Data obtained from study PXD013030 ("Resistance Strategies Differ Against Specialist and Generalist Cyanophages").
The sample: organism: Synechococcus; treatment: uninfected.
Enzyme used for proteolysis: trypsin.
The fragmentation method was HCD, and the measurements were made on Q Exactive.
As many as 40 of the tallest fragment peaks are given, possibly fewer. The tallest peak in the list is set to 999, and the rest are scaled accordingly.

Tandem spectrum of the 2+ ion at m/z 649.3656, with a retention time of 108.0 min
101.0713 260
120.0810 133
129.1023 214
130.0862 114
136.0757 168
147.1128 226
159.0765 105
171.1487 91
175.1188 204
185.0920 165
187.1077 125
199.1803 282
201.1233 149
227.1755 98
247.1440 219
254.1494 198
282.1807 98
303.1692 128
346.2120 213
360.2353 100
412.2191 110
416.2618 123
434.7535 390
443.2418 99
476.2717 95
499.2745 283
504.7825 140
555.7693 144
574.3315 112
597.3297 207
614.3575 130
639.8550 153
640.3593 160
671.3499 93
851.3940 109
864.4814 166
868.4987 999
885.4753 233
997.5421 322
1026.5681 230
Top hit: ASLGTPQQVLQR
Conf.: 90%
Bonds covered: 5 of 11 | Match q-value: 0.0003 | Measured neutral mass: 1296.717 Da | Residues the ladder does not order: A1-S2, G4-T5, P6-V9, L10-Q11
Peak annotations: imm. Q at 101.0713 | b(2) at 159.0765 | y(1) at 175.1188 | b(3)-H2O at 254.1494 | b(5)-H2O at 412.2191 | y(3) at 416.2618 | y(7)++ at 434.7535 | y(8)-H2O++ at 476.2717 | y(9)-H2O++ at 504.7825 | precursor-H2O++ at 640.3593 | y(7) at 868.4987 | y(9) at 1026.5681